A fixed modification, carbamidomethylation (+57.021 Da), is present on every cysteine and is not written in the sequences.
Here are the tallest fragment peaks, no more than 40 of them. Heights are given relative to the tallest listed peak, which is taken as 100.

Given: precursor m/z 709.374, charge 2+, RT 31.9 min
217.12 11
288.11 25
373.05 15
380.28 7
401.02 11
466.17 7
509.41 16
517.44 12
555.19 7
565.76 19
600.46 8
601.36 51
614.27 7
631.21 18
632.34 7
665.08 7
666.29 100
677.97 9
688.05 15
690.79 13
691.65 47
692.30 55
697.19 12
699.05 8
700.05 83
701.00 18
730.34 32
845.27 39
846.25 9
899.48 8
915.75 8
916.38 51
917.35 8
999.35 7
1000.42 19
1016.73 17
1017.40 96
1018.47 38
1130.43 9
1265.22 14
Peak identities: {"380.28": "y3 +NLK[+6.0201]", "517.44": "y4 +H", "631.21": "y5 +N", "730.34": "y6 +V", "845.27": "y7 +D", "916.38": "y8 +A", "1017.40": "y9 +T", "509.41": "y9++", "1130.43": "y10 +I", "565.76": "y10++", "601.36": "y11++ +A", "666.29": "y12++ +E", "217.12": "b2 +SE", "288.11": "b3 +A", "401.02": "b4 +I", "688.05": "b7 +TAD", "614.27": "y5-NH3", "899.48": "y8-NH3", "999.35": "y9-H2O", "1000.42": "y9-NH3", "555.19": "b6-H2O", "373.05": "a4", "700.05": "prec-H2O++", "632.34": "y5 isotope", "846.25": "y7 isotope", "917.35": "y8 isotope", "1018.47": "y9 isotope"}
Potential peptides:
1. SEAITADVNHNLK[+6.0201], secure
Share of listed intensity explained: 77%
From protein: UDP-N-acetylhexosamine pyrophosphorylase (Uap1, Q91YN5)
Species: Mus musculus
Residues whose order the peaks leave open: N11-K13

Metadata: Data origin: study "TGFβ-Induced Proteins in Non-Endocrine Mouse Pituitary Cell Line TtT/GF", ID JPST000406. Taxon: Mus musculus. The protein sample was treated with trypsin for digestion. MS/MS acquired on LTQ Orbitrap. Expect fragment mass errors of up to 0.5 m/z.